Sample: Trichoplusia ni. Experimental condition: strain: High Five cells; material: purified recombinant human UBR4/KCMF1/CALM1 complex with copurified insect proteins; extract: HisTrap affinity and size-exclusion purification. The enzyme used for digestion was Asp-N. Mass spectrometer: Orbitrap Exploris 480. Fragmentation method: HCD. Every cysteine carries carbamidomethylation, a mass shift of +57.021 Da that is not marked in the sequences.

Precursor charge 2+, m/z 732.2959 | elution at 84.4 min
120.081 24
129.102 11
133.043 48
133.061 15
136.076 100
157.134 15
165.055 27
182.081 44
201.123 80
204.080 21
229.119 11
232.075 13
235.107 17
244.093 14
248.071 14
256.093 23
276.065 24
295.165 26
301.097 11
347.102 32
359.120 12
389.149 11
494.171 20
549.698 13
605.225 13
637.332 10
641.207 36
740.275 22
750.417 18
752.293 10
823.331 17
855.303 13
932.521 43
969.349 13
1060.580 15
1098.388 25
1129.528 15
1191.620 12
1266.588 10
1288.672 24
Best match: DCAFM[Oxidation]VDNEAIY
Conf.: 99%
Mods: oxidation on M5 | Mass error: +1.9 ppm | Share of listed intensity explained: 54% | Backbone bonds with an ion: 10 of 11 | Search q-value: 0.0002 | Order not shown by the fragments: D1-C2
Peak assignments:
120.081: imm. F
133.043: imm. C(cam)
136.076: imm. Y
182.081: y1
204.080: internal-CA-CO
232.075: internal-CA
244.093: internal-NE
248.071: a2
276.065: b2
295.165: y2
347.102: b3
359.120: internal-DNE
494.171: b4
641.207: b5
740.275: b6
855.303: b7
969.349: b8
1098.388: b9